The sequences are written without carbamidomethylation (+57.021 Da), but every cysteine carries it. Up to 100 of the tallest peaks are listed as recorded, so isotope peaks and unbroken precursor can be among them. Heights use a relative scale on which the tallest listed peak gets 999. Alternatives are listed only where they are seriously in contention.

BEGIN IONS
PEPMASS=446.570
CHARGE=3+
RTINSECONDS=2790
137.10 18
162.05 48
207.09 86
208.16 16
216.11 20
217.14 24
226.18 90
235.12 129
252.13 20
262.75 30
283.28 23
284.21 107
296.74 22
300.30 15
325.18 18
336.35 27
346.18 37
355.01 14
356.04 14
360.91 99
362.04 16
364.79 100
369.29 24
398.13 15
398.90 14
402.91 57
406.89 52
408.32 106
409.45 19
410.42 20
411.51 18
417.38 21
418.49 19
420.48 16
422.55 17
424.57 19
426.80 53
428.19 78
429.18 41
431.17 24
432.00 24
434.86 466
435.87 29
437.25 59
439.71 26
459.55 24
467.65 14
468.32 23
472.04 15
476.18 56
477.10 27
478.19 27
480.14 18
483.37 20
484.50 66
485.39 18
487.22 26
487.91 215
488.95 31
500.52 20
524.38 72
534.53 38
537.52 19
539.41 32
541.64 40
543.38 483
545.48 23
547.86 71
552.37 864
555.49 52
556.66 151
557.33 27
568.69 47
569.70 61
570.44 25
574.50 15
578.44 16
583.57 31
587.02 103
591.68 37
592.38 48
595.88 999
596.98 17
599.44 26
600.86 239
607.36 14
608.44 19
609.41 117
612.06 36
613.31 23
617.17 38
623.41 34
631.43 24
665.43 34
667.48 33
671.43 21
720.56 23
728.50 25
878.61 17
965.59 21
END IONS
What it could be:
  FSEGLHQAIEAK[+8.0142] - 99%
PTMs: a heavy SILAC label on K12; Chemical formula: C53[13C]6H92N14[15N]2O19; Calculated monoisotopic mass: 1336.6867 Da; Backbone bonds with an ion: 7 of 11; Measured neutral mass: 1336.688 Da; Order taken from the database: G4-H6, I9-E10, A11-K12
Fragment annotation:
a2: 207.09
b2-18: 217.14
y2: 226.18
b2: 235.12
b3-18: 346.18
y4: 468.32
y9^2+: 487.91
y5: 539.41
y10-18^2+: 543.38
y10^2+: 552.37
b10^2+: 556.66
y11-18^2+: 587.02
y11^2+: 595.88
y6: 667.48
b6: 671.43

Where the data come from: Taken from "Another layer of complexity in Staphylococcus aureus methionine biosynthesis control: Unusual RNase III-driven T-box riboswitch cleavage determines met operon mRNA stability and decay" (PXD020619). This one is from Staphylococcus aureus subsp. aureus str. Newman. The protease here was trypsin. Note that fragmentation was by CID. Fragment tolerance: 0.5 m/z.